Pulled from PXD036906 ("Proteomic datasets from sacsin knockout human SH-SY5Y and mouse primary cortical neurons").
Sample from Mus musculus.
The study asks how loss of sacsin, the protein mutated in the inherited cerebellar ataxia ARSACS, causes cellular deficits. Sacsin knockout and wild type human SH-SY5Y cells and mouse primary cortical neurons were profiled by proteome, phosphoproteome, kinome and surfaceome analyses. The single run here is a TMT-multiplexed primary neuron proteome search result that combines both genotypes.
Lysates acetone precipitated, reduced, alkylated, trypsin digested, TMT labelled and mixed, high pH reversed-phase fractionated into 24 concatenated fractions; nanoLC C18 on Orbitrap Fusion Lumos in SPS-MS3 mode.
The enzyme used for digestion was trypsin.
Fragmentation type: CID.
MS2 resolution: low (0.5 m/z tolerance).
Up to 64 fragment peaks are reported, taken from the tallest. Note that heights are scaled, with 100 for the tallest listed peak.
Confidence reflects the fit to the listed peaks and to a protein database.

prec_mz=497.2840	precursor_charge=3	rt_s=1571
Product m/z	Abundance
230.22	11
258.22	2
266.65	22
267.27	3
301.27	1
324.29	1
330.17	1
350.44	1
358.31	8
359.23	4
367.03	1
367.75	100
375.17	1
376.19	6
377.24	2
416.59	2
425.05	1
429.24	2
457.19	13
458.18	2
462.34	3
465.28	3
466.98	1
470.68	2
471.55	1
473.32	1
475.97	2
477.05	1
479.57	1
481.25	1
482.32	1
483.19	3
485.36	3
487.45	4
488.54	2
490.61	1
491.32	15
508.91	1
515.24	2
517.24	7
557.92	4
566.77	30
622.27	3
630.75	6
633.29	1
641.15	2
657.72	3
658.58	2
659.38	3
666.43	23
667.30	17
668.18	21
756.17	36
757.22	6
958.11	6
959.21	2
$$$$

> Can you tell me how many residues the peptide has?
Peptide length = 9 residues.

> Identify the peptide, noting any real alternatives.
[TMT6plex]-QVPSDSDRK[TMT6plex] (very high)

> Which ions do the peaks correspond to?
266.65 = y2++; 367.75 = y4++; 376.19 = y1; 457.19 = b2; 458.18 = b2 isotope; 470.68 = b7-H2O++; 491.32 = parent-H2O+++; 515.24 = y2-NH3; 517.24 = y7++; 566.77 = y8++; 641.15 = b4; 756.17 = b5; 757.22 = b5 isotope

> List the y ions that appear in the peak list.
y1, y2, y4, y7 and y8.